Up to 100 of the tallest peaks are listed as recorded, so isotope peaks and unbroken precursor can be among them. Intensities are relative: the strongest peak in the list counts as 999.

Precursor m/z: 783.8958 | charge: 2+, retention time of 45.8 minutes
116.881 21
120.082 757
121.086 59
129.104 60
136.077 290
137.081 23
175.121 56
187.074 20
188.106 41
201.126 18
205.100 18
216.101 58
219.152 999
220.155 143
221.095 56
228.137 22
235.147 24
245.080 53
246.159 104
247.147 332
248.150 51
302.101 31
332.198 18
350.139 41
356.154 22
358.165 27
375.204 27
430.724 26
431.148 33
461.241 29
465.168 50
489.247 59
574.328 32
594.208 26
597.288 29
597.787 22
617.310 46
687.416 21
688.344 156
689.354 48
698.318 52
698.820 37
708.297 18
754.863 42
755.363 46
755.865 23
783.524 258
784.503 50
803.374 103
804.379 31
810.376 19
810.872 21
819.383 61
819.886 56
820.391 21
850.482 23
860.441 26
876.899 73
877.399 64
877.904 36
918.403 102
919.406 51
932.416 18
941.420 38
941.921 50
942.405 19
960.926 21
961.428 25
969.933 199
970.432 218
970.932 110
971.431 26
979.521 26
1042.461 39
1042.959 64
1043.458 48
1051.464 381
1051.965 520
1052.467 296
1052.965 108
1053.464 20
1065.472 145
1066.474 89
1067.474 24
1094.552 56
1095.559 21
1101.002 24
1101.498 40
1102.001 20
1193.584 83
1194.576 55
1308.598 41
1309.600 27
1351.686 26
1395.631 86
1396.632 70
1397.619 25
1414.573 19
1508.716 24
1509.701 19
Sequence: NTGTVDEYIIENAK
ID confidence: high, 90%
Monoisotopic mass: 1565.7573 Da
Precursor error: +12.6 ppm
Intensity explained: 9%
Cleavages seen: 8 of 13
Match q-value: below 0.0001
Protein: Replication-associated protein (C122C_0155, A0ABM9V4Y4)
Position in protein: 206-219
Assigned peaks:
ion	m/z
y1-H2O	129.104
imm. Y	136.077
imm. Y+i	137.081
a2	188.106
y2-NH3	201.126
b2	216.101
y3	332.198
y4	461.241
y5	574.328
y6	687.416
y7	850.482
y8	979.521
y9	1094.552
y9+i	1095.559
y12	1351.686
Probably co-isolated: FVYGEDELSDKFDDAQNEAR/3 at m/z 783.36, with y1 175.121, y2 246.159, b2 247.147, y3 375.204, y4 489.247, y5 617.310, y6 688.344, y7 803.374, y8 918.403, y9 1065.472, y11 1308.598, y12 1395.631, y13 1508.716

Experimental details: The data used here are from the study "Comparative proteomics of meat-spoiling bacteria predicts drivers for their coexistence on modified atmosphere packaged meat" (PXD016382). Protease used: trypsin. Instrument: Q Exactive HF-X (fragmentation by HCD).